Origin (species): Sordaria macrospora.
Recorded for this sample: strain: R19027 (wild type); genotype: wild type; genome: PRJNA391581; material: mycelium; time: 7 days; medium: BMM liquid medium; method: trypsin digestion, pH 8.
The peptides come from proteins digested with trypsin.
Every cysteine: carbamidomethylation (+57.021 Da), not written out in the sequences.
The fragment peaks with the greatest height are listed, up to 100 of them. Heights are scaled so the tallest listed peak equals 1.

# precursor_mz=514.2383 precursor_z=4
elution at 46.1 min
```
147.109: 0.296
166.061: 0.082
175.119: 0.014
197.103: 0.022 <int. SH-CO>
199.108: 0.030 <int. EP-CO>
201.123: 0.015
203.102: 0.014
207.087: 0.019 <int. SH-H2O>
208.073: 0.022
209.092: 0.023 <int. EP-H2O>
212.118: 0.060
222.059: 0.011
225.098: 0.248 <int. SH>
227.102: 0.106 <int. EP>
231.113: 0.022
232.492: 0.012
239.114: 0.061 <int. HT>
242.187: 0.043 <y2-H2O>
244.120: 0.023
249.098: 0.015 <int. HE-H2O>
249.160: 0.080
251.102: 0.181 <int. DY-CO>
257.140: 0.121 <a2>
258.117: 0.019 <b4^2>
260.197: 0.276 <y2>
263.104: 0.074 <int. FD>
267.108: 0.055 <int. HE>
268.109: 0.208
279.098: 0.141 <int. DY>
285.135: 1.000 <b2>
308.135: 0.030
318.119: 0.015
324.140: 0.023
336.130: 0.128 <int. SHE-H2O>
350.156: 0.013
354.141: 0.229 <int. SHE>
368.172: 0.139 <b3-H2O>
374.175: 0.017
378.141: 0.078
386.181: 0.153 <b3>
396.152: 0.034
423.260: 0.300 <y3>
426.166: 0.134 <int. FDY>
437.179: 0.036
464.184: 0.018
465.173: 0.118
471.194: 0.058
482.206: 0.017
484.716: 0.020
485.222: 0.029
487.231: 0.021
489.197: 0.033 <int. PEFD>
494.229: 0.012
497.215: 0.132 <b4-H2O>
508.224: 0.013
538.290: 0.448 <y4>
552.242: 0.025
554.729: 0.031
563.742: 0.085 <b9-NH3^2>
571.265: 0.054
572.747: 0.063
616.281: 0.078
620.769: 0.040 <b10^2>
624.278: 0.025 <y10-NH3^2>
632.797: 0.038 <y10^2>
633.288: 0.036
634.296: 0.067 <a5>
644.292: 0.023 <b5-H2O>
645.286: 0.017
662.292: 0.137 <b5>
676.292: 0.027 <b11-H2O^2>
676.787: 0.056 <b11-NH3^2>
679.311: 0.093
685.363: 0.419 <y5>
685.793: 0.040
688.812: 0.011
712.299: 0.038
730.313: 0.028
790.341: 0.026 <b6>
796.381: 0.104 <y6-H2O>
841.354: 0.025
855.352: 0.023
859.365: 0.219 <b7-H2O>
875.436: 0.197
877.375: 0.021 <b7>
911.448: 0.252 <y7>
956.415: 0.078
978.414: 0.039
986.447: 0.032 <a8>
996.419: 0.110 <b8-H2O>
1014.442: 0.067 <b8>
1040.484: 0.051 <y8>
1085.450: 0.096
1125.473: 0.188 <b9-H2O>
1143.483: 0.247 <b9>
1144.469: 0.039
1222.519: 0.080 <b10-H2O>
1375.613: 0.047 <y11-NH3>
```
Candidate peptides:
  FHTEFQSHEPEFDYLK: 0.99
Formula: C96H128N22O29 | Mass error: +1.1 ppm | Explained intensity: 73% | Backbone bonds with an ion: 13 of 15 | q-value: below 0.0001 | Residues the ladder does not order: F1-H2, L15-K16